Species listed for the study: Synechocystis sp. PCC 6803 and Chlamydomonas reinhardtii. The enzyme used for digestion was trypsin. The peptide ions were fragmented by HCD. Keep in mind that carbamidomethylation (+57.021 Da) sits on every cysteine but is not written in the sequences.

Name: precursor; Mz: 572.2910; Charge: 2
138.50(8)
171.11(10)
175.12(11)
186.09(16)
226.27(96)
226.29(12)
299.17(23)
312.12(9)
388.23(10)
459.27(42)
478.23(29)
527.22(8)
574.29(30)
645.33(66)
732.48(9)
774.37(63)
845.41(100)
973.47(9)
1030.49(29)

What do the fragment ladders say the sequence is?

Neutral mass 1142.567 Da (precursor m/z 572.2910, 2+).

The y series goes from the C-terminus, and its starting value is water plus a proton (19.018):
y1 175.12: +156.10 = R
y? 388.23: +213.11 = maybe G + R, or N + V; order not shown
y? 459.27: +71.04 = A
y? 574.29: +115.02 = D
y? 645.33: +71.04 = A
y? 774.37: +129.04 = E
y? 845.41: +71.04 = A
y? 973.47: +128.06 = Q
y? 1030.49: +57.02 = G
From the last y ion up to MH+: 113.08 = L/I

b series from the N-terminal end, starting value H+ (1.007):
b2 171.11: +170.10 = maybe A + V, or G + L/I; order not shown
b3 299.17: +128.06 = Q

What the steps support is LGQAEADA{213.11}R; they leave the rest open. I and L are not distinguished.

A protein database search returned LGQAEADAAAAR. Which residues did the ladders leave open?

Gap 213.11 -> AAA (213.111)
The whole peptide comes to 1142.568 Da, against 1142.567 measured.

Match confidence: confident, 99%
Identified fragments:
171.11	b2
175.12	y1
186.09	internal GQ
299.17	b3
388.23	y4
459.27	y5
478.23	y10-H2O^2
574.29	y6
645.33	y7
774.37	y8
845.41	y9
973.47	y10
1030.49	y11